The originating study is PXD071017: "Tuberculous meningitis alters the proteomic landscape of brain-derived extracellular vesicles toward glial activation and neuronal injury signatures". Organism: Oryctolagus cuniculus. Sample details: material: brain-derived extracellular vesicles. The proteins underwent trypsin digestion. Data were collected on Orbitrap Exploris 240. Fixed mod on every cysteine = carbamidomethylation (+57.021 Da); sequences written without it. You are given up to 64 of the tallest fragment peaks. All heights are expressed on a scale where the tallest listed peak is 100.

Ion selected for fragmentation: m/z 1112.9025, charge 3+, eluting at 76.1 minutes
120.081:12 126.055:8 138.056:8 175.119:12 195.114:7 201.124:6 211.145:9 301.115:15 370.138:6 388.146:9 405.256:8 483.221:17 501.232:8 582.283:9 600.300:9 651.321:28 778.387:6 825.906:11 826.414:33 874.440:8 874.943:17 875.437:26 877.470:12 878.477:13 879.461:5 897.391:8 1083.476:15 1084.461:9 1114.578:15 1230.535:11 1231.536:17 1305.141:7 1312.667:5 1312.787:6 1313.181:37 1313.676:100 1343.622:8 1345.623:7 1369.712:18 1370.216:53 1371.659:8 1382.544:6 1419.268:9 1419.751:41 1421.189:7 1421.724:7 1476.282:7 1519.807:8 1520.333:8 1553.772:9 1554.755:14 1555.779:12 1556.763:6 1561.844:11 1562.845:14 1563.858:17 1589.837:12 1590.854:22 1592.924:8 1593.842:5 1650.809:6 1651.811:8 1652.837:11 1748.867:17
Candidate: N(deam)GQSLVLPCRPPVGLPPPIIFWMDNSFQR - 95%
Modifications: deamidation on N1 | Theoretical neutral mass: 3335.6947 Da | Intensity explained: 37% | Bond coverage: 15 of 28 | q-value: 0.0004
Fragment assignments:
120.081  F immonium
175.119  y1+
301.115  b3+
370.138  b4-H2O+
388.146  b4+
483.221  b5-H2O+
501.232  b5+
582.283  b6-H2O+
600.300  b6+
651.321  y5+
825.906  y13++
874.440  y14++
874.943  y14++ iso1
875.437  y14++ iso2
897.391  y7+
1083.476  y8+
1230.535  y9+
1312.667  y22++
1343.622  y10+
1419.751  b13+
1553.772  y12+
1589.837  b15+
1590.854  b15+ iso1
1650.809  y13+
1651.811  y13+ iso1